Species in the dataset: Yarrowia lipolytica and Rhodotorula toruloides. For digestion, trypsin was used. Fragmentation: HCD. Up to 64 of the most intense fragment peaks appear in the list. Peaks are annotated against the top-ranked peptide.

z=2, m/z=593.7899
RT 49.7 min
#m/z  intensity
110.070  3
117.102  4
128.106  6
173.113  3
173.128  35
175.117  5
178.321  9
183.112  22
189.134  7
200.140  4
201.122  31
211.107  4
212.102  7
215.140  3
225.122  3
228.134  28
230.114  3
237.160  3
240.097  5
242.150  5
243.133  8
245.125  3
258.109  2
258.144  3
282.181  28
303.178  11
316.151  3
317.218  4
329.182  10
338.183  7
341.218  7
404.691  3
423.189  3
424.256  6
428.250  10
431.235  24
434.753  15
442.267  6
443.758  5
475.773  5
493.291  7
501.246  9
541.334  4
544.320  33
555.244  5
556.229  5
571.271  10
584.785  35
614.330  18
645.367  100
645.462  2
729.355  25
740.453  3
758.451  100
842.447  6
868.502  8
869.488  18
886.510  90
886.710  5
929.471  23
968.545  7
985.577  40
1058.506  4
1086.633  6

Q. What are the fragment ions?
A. 584.785 = parent-H2O 2+ | 729.355 = y(5) | 929.471 = y(7) | 614.330 = y(4) | 501.246 = y(3) | 338.183 = y(2) | 842.447 = y(6) | 555.244 = b(5)-H2O | 240.097 = b(2)-H2O | 556.229 = b(5)-NH3 | 175.117 = y(1) | 1058.506 = y(8) | 230.114 = a(2) | 258.109 = b(2)

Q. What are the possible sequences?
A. QESLDLYYR
Conf.: firm, 99%
Alternatives: none

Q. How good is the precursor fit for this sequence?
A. From the calculated m/z, 593.7906, an error of -1.1 ppm follows.